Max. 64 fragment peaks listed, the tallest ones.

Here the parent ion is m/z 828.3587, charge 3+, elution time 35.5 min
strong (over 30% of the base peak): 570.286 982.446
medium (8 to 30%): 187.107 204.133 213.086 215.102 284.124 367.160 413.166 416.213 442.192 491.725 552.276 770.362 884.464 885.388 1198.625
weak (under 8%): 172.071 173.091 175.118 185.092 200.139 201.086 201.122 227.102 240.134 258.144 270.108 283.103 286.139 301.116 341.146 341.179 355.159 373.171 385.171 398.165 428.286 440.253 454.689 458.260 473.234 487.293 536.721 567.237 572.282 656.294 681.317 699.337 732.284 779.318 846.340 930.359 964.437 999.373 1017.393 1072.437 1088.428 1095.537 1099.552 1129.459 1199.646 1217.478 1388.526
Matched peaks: 570.286 [y6]; 982.446 [y10]; 367.160 [internal PGPD]; 491.725 [y10²⁺]; 215.102 [b2]; 213.086 [internal PD]; 770.362 [y8]; 552.276 [y6-H2O]; 284.124 [internal GPE]; 413.166 [internal PDAE]; 416.213 [y4]; 204.133 [y2]; 885.388 [y9]; 187.107 [a2]; 473.234 [y5]; 286.139 [b3]; 681.317 [y7-H2O]; 341.146 [internal PEN]; 964.437 [y10-H2O]; 227.102 [internal PE]; 283.103 [internal EGN-H2O]; 201.086 [internal AE]; 699.337 [y7]; 270.108 [internal GPD]; 185.092 [internal PD-CO]; 172.071 [internal GN]; 301.116 [internal EGN]; 173.091 [internal AE-CO]; 1088.428 [b11]; 930.359 [b9]; 258.144 [a3]; 999.373 [b10-H2O]; 355.159 [b4-H2O]; 567.237 [internal PDAEPG]; 1217.478 [b12]; 1095.537 [y11]; 656.294 [b7]; 398.165 [internal GPEN]; 1017.393 [b10]; 373.171 [b4]; 1388.526 [b14]
Rank 1: VDASGPENC[Carbamidomethyl]SAEGNLPDAEPGPDGK
Confidence in the match: high
Modifications: carbamidomethylation on C9; Calculated monoisotopic mass: 2482.0554 Da; Matched intensity: 79%; Bond coverage: 17 of 24; Source protein: Plant heme peroxidase family profile domain-containing protein (PHATRDRAFT_47395, B7G386); Protein positions: 150-174; Species: Phaeodactylum tricornutum; Precursor neutral mass: 2482.054 Da
Likely co-fragmented peptide: SVATVVSQPIEGGHFK, charge 2, m/z 828.44; its peaks: 458.260 [b5]; 884.464 [y8]; 1099.552 [y10]; 1198.625 [y11]

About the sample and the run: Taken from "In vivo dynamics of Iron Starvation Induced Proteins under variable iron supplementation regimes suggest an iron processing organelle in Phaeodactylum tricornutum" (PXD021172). The sample was obtained from Phaeodactylum tricornutum. Experimental condition: material: cells. Enzyme used for proteolysis: trypsin. Acquired on Q Exactive Plus.